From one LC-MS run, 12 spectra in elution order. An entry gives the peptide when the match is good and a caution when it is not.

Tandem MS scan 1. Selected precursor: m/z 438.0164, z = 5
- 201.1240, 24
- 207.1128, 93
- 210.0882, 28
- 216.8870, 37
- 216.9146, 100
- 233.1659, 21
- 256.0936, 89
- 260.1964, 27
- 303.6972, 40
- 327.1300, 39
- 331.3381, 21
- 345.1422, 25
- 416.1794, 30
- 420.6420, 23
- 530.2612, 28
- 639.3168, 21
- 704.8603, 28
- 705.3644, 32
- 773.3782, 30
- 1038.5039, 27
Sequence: N(+0.98)GTAAQSFLEKHQDKYGYK - 90%
PTMs: deamidation on N1; Precursor mass error: +0.7 ppm; Bond coverage: 6 of 18; Source protein: ABC transporter substrate-binding protein/permease (IGS65_004085, A0AAX1K5A2); Order not fixed by the main ion series: N1-A4, Q6-F8, L9-K11, H12-Q13, D14-K15, Y16-K19
Annotated peaks: 256.09 (b3-H2O) | 327.13 (b4-H2O) | 345.14 (b4) | 416.18 (b5) | 530.26 (y4) | 639.32 (y10-H2O²⁺) | 704.86 (y11²⁺) | 705.36 (y11²⁺ isotope) | 773.38 (y6) | 1038.50 (y8)

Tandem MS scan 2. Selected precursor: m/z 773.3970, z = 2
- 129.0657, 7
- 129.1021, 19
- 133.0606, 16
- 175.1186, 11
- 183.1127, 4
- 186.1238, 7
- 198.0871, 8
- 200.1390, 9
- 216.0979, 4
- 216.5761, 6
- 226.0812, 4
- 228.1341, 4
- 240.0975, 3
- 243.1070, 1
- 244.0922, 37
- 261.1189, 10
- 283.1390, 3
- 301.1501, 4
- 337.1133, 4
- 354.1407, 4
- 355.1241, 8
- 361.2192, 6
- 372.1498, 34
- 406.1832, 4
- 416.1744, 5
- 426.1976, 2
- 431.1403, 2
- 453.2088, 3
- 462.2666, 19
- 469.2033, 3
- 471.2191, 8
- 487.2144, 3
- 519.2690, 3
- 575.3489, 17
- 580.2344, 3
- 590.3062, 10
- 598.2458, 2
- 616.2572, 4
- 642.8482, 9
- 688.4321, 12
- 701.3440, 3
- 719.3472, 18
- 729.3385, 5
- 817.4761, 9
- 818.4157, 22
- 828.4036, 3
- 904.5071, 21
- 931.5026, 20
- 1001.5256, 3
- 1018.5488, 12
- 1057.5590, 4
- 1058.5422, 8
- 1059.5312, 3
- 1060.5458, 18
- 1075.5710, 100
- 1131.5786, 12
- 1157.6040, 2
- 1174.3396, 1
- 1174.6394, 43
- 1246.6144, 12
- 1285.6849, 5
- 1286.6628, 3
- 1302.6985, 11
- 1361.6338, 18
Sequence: N(+0.98)QQVGNSEIITSVR - 65%; NQ(+0.98)QVGNSEIITSVR - 30%
Positional isomers that this scan does not fully resolve.
Annotated peaks, assuming the first: 175.12 (y1) | 200.14 (internal QV-CO) | 216.10 (a2) | 226.08 (b2-H2O) | 228.13 (internal QV) | 244.09 (b2) | 354.14 (b3-H2O) | 355.12 (b3-NH3) | 361.22 (y3) | 372.15 (b3) | 453.21 (b4-H2O) | 462.27 (y4) | 471.22 (b4) | 575.35 (y5) | 642.85 (y12-H2O²⁺) | 688.43 (y6) | 817.48 (y7) | 904.51 (y8) | 1001.53 (y9-NH3) | 1018.55 (y9) | 1057.56 (y10-H2O) | 1058.54 (y10-NH3) | 1075.57 (y10) | 1157.60 (y11-NH3) | 1174.64 (y11) | 1302.70 (y12)

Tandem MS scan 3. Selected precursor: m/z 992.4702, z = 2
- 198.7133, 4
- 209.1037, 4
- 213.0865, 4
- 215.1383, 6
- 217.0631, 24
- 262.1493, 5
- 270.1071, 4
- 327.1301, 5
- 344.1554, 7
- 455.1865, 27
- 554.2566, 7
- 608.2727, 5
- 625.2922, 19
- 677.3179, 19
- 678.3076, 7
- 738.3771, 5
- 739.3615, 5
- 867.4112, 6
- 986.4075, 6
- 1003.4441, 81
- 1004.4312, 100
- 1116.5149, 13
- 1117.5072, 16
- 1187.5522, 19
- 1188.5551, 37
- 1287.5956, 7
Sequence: EIPDGGQVAIPN(+0.98)DATNESR - 45%; EIPDGGQVAIPNDATNESR picked at isotope +1 - 25%; EIPDGGQVAIPNDATN(+0.98)ESR - 5%; other - 25%
Annotated peaks, assuming the first: 213.09 (internal PD) | 215.14 (a2) | 262.15 (y2) | 270.11 (internal PDG) | 327.13 (internal PDGG) | 455.19 (internal PDGGQ) | 554.26 (internal PDGGQV) | 677.32 (y6) | 867.41 (b9) | 986.41 (y9-H2O) | 1004.43 (y9) | 1117.51 (y10) | 1188.56 (y11) | 1287.60 (y12)

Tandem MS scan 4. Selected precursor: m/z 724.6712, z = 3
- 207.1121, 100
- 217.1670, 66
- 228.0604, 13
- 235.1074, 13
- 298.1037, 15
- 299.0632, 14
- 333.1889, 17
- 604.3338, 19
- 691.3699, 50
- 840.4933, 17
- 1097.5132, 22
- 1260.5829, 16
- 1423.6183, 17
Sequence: AYNEAAKYYGDSFSSALASR picked at isotope +1 - 75%; AYN(+0.98)EAAKYYGDSFSSALASR - 15%
Deamidation and a 13C precursor both add about 1 Da.
Source protein: Foldase protein PrsA (prsA, Q8CVC6)
Annotated peaks, assuming the first: 207.11 (a2) | 235.11 (b2) | 333.19 (y3) | 604.33 (y6) | 691.37 (y7) | 1097.51 (y11) | 1260.58 (y12)

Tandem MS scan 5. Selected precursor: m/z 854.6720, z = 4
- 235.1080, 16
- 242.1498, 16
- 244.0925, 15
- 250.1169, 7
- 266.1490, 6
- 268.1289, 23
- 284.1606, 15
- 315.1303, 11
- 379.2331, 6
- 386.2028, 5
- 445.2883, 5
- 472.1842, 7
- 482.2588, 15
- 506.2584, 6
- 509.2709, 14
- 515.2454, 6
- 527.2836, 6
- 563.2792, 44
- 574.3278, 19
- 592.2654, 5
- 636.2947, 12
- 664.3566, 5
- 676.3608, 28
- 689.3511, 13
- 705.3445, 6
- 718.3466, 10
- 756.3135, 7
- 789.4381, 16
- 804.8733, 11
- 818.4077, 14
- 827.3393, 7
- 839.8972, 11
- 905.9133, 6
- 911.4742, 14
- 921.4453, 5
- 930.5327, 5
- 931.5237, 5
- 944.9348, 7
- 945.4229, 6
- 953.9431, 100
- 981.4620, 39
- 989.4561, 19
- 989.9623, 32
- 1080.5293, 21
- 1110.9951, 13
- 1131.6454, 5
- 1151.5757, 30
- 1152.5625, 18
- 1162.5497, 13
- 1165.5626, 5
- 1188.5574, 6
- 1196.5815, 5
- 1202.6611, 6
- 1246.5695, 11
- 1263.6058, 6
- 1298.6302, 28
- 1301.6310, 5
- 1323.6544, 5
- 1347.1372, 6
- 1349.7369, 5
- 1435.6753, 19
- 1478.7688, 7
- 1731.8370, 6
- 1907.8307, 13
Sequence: VAAPSTPVSITGLNEAPMAGDHFAVYEDEKAAR picked at isotope +1 - 99%
PTMs: none; Bond coverage: 16 of 32; Source protein: Translation initiation factor IF-2 (infB, Q8DVP9); Order not fixed by the main ion series: V1-A3, P4-T6, P7-I10, T11-L13, N14-E15, P17-M18, A19-D21, K30-R33
Annotated peaks: 242.15 (b3) | 244.09 (internal NE) | 266.15 (internal PVS-H2O) | 284.16 (internal PVS) | 315.13 (internal NEA) | 386.20 (internal TGLN) | 445.29 (y4) | 472.18 (internal PMAGD) | 482.26 (internal PSTPV) | 509.27 (b6-H2O) | 527.28 (b6) | 574.33 (y5) | 636.29 (y17³⁺) | 689.35 (y6) | 718.35 (y12²⁺) | 818.41 (y7) | 839.90 (y15²⁺) | 944.93 (y17-H2O²⁺) | 945.42 (y17-NH3²⁺) | 953.94 (y17²⁺) | 981.46 (y8) | 989.46 (y18²⁺) | 989.96 (y18²⁺ isotope) | 1080.53 (y9) | 1111.00 (y20²⁺) | 1151.58 (y10) | 1246.57 (y23²⁺) | 1298.63 (y11) | 1435.68 (y12)

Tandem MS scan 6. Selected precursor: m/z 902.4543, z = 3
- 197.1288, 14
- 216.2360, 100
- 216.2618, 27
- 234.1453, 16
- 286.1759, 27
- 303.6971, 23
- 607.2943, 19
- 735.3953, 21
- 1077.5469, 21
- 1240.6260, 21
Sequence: IATMKGDTITVADFYNEVKNSTASK picked at isotope +1 - 90%
PTMs: none; Bond coverage: 6 of 24; Source protein: Foldase protein PrsA (prsA, Q8CVC6); Order not fixed by the main ion series: I1-T3, M4-F14, N16-V18, N20-A23, S24-K25
Annotated peaks: 234.15 (y2) | 286.18 (b3) | 607.29 (y6) | 735.40 (y7) | 1077.55 (y10) | 1240.63 (y11)

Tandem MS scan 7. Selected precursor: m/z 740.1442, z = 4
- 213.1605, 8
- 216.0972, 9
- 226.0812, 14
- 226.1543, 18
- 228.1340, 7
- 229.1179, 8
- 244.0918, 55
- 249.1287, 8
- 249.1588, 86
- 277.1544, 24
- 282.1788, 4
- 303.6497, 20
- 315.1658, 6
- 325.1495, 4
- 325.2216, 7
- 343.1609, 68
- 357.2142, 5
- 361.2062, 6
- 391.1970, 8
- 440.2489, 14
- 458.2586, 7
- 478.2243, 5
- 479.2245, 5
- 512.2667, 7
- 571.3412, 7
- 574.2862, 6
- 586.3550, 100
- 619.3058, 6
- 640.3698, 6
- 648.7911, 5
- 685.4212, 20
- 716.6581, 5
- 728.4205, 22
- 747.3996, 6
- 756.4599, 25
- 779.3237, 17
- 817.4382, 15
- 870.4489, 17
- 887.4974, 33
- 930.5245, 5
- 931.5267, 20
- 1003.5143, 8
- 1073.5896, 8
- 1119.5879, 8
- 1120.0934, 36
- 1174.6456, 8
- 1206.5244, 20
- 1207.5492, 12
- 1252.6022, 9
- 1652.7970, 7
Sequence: YLNEVVPALTEKFNYTSVMAVPKVDK picked at isotope +2 - 80%; YLNEVVPALTEKFN(+0.98)YTSVMAVPKVDK picked at isotope +1 - 10%
Deamidation and a 13C precursor both add about 1 Da.
Source protein: Large ribosomal subunit protein uL5 (rplE, Q8DS25)
Annotated peaks, assuming the first: 249.16 (a2) | 277.15 (b2) | 282.18 (internal PAL) | 325.15 (internal NEV-H2O) | 325.22 (internal VPK) | 343.16 (internal NEV) | 361.21 (y3) | 391.20 (b3) | 440.25 (internal PKVD) | 512.27 (internal PALTE) | 586.36 (y5) | 619.31 (b5) | 685.42 (y6) | 756.46 (y7) | 887.50 (y8) | 1073.59 (y10) | 1119.59 (y20²⁺) | 1120.09 (y20²⁺ isotope) | 1174.65 (y11)

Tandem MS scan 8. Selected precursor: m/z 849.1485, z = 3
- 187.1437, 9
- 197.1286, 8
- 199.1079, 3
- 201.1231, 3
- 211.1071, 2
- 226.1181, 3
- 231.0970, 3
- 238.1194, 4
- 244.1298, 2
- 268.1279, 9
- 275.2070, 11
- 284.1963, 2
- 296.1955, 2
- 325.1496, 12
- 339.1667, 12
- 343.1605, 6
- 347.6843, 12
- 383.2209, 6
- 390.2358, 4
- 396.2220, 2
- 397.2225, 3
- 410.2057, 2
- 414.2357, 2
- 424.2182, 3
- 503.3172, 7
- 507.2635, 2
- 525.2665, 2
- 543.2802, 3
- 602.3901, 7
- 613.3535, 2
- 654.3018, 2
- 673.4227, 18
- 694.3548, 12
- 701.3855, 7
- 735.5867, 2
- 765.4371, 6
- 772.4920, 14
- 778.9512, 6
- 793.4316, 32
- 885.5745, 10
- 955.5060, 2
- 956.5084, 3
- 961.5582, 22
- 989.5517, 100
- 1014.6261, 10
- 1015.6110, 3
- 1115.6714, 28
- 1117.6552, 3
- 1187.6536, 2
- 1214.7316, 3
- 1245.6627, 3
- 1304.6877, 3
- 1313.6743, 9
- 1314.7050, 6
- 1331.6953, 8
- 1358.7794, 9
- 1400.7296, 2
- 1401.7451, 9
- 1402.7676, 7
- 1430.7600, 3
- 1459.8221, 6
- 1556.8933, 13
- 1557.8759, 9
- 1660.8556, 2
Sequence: LD(-18.01)GAAQRVPVPTGSVTELVAVLDKK - 85%; other - 15%
PTMs: dehydration on D2; Precursor mass error: -1.5 ppm; Bond coverage: 19 of 24; Source protein: Glyceraldehyde-3-phosphate dehydrogenase (gapC, Q8DVV3); Order not fixed by the main ion series: L1-D2, Q6-R7, P9-V10, G13-S14
Annotated peaks: 197.13 (internal VP) | 199.11 (internal PT) | 201.12 (internal VT) | 211.11 (b2) | 231.10 (internal TE) | 244.13 (internal DK) | 268.13 (b3) | 275.21 (y2) | 284.20 (internal LVA) | 296.20 (internal VPV) | 339.17 (b4) | 343.16 (internal PTGS) | 347.68 (b7²⁺) | 390.24 (y3) | 397.22 (b8²⁺) | 410.21 (b5) | 503.32 (y4) | 543.28 (internal PTGSVT) | 602.39 (y5) | 673.42 (y6) | 694.35 (b7) | 765.44 (a8) | 772.49 (y7) | 778.95 (y15²⁺) | 793.43 (b8) | 885.57 (y8) | 961.56 (a10) | 989.55 (b10) | 1014.63 (y9) | 1115.67 (y10) | 1187.65 (b12) | 1214.73 (y11) | 1313.67 (b14-H2O) | 1314.71 (b14-NH3) | 1331.70 (b14) | 1358.78 (y13) | 1402.77 (a15) | 1430.76 (b15) | 1459.82 (y14) | 1556.89 (y15) | 1660.86 (b17)

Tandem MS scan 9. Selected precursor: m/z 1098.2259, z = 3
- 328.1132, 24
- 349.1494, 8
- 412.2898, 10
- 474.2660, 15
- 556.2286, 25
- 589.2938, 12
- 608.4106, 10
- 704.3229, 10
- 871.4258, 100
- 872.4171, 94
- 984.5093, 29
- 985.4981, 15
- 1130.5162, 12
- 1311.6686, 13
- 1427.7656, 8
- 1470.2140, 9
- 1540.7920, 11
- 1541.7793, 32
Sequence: KLGIPVVAM(+15.99)VDTN(+0.98)ADPDDIDVIIPANDDAIR - 55%; KLGIPVVAM(+15.99)VDTNADPDDIDVIIPANDDAIR picked at isotope +1 - 15%; KLGIPVVAM(+15.99)VDTNADPDDIDVIIPAN(+0.98)DDAIR - 5%; other - 25%
Annotated peaks, assuming the first: 328.11 (internal DPD) | 412.29 (b4) | 474.27 (y4) | 589.29 (y5) | 608.41 (b6) | 871.43 (y8) | 984.51 (y9) | 1541.78 (b15)

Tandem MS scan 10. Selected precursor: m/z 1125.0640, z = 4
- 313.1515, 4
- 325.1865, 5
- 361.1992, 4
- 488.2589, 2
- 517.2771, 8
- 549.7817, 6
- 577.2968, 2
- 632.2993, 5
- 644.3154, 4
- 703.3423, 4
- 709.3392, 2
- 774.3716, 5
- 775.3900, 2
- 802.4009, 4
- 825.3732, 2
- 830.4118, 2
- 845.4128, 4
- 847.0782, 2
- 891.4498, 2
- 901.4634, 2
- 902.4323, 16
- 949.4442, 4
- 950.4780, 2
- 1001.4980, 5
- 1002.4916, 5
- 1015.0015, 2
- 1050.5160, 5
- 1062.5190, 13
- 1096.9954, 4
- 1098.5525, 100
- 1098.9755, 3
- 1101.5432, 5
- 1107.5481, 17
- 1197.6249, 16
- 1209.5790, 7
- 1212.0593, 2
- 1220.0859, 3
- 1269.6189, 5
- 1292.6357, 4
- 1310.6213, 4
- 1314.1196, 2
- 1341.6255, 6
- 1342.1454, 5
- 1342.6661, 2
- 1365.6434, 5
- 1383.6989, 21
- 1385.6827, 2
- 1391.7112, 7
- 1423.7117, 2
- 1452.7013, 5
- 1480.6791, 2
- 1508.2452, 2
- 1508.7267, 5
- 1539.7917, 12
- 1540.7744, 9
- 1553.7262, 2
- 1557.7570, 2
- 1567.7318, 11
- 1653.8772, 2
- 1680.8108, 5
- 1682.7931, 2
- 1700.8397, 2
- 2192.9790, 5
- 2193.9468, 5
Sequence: YTNDRGELIFTAADIKGYANPQVSGYLGVWVPVGAAADQDVR - 90%
PTMs: none; Precursor mass error: -2.9 ppm; Bond coverage: 24 of 41; Order not fixed by the main ion series: Y1-L8, K16-Y18, P21-Q22, S24-L27, Q39-R42
Annotated peaks: 325.19 (internal PQV) | 517.28 (y4) | 549.78 (y11²⁺) | 632.30 (y5) | 703.34 (y6) | 774.37 (y7) | 845.41 (y8) | 902.43 (y9) | 949.44 (b8) | 1001.50 (y10) | 1015.00 (b18²⁺) | 1050.52 (b19²⁺) | 1062.52 (b9) | 1098.55 (y11) | 1107.55 (b20²⁺) | 1197.62 (y12) | 1209.58 (b10) | 1220.09 (b22²⁺) | 1269.62 (b23²⁺) | 1292.64 (b11-H2O) | 1310.62 (b11) | 1383.70 (y13) | 1452.70 (b13) | 1508.25 (b28²⁺) | 1539.79 (y15) | 1557.76 (b29²⁺) | 1567.73 (b14) | 1680.81 (b15)

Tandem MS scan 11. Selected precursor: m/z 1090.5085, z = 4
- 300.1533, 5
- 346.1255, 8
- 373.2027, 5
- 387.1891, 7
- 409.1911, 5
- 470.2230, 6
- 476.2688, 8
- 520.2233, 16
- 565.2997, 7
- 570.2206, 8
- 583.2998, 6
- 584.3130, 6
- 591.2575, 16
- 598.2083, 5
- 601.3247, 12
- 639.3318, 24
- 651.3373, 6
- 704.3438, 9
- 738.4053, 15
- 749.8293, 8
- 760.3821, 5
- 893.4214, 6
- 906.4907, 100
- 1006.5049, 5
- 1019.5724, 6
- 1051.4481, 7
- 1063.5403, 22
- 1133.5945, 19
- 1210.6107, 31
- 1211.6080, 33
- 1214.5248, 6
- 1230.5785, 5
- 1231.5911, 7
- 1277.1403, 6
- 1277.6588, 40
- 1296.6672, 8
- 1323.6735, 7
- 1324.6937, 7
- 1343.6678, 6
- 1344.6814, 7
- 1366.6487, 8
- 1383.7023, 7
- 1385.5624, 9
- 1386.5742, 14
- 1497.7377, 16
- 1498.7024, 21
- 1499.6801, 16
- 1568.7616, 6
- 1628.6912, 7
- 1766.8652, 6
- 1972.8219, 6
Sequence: DFDGYKPNNYGNIETEDIPMYQALANSYNIPAVYTLDK picked at isotope +2 - 50%; DFDGYKPNNYGNIETEDIPMYQ(+0.98)ALANSYNIPAVYTLDK picked at isotope +1 - 20%; DFDGYKPNNYGN(+0.98)IETEDIPMYQALANSYNIPAVYTLDK picked at isotope +1 - 10%; other - 20%
Deamidation and a 13C precursor both add about 1 Da.
Source protein: Penicillin-binding protein PBP2A (pbp2a, A0AAX1K1Z5)
Annotated peaks, assuming the first: 346.13 (internal TED) | 476.27 (y4) | 520.22 (internal PMYQ) | 570.22 (a5) | 591.26 (internal PMYQA) | 598.21 (b5) | 639.33 (y5) | 704.34 (internal PMYQAL) | 738.41 (y6) | 749.83 (b13²⁺) | 906.49 (y8) | 1019.57 (y9) | 1051.45 (b9) | 1133.59 (y10) | 1214.52 (b10) | 1296.67 (y11) | 1383.70 (y12) | 1385.56 (b12) | 1386.57 (b12 isotope) | 1497.74 (y13) | 1568.76 (y14) | 1972.82 (b17)

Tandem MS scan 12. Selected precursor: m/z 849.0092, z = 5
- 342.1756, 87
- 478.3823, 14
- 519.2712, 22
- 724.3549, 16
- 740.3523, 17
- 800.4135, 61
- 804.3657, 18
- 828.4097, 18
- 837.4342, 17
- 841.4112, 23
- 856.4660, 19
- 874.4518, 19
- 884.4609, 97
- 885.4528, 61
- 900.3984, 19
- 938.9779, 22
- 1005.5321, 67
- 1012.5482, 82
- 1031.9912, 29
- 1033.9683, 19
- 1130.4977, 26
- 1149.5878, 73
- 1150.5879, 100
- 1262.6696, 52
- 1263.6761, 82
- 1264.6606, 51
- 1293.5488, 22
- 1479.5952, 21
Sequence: LREELGWKPQFTNFEEGLEDTIKWYTEHEDWWK picked at isotope +1 - 70%; LREELGWKPQFTN(+0.98)FEEGLEDTIKWYTEHEDWWK - 15%; other - 15%
Deamidation and a 13C precursor both add about 1 Da.
Source protein: dTDP-glucose 4,6-dehydratase (rmlB, P95780)
Annotated peaks, assuming the first: 519.27 (y3) | 800.41 (b13²⁺) | 804.37 (y11²⁺) | 856.47 (a7) | 884.46 (b7) | 900.40 (y6) | 1012.55 (b8) | 1130.50 (y8) | 1293.55 (y9)

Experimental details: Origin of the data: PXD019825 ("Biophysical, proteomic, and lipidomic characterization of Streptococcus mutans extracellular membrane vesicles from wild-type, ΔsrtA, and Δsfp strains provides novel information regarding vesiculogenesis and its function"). The sample was obtained from Streptococcus mutans serotype C. The sample: material: cytoplasmic membrane; medium: Terleckyj defined medium; genotype: sfp deletion. Protease used: trypsin. MS/MS acquired on Q Exactive HF.